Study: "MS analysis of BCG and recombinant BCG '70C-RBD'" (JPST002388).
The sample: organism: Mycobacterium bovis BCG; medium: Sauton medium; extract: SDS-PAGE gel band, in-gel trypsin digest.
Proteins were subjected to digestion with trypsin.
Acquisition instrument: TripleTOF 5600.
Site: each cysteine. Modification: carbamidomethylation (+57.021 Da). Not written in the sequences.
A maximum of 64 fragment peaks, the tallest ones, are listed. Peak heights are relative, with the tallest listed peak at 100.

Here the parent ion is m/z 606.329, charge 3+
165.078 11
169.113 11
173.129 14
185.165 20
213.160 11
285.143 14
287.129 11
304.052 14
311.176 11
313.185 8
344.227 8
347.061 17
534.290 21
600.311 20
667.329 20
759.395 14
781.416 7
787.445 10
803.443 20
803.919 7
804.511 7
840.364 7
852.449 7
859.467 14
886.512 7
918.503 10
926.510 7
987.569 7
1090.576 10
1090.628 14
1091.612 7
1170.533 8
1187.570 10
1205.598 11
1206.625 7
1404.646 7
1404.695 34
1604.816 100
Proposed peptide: VLSLAQDTADRLTNTAK (99%)
PTMs: none
Molecular formula: C76H133N23O28
Explained intensity: 51%
Cleavages seen: 9 of 16
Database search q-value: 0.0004
Precursor neutral mass: 1815.965 Da
Order taken from the database: T8-A9, D10-L12, T13-K17
Annotated peaks: 1604.816 = y15, 1404.695 = y13, 534.290 = y5, 185.165 = a2, 667.329 = y12^2, 759.395 = y14^2, 859.467 = y16^2, 213.160 = b2, 1205.598 = y11, 918.503 = y8, 1090.576 = y10, 313.185 = internal LAQ